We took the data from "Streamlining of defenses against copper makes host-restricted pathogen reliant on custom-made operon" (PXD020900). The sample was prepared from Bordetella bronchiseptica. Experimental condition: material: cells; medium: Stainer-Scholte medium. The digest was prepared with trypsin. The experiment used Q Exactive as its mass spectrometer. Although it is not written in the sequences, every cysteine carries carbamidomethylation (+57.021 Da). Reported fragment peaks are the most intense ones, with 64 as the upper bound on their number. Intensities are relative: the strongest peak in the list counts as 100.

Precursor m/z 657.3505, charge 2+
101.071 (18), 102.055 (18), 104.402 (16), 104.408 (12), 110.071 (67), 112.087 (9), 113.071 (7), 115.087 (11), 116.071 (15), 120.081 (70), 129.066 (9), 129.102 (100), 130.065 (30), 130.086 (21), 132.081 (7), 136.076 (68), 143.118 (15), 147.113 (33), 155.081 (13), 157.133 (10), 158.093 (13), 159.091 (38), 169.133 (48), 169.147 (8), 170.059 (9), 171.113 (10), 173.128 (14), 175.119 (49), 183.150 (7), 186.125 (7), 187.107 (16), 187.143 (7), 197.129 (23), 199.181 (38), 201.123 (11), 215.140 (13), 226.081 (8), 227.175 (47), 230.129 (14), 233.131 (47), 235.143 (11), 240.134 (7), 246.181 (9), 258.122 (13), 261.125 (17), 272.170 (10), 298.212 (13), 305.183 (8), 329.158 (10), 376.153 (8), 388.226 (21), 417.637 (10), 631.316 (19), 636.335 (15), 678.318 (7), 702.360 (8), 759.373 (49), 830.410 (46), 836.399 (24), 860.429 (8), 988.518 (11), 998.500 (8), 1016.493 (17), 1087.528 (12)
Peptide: LLAWAGAGADAAAR, probability 0.99
Modified residues: none
Formula: C58H92N18O17
Intensity explained: 28%
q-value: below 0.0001
Measured neutral mass: 1312.686 Da
Interpreted peaks:
175.119 → y1
388.226 → y4
631.316 → y7
759.373 → y9
830.410 → y10
1016.493 → y11
1087.528 → y12
227.175 → b2
298.212 → b3
158.093 → y1-NH3
199.181 → a2
329.158 → int(AWA)
112.087 → imm(R-NH3)
159.091 → imm(W)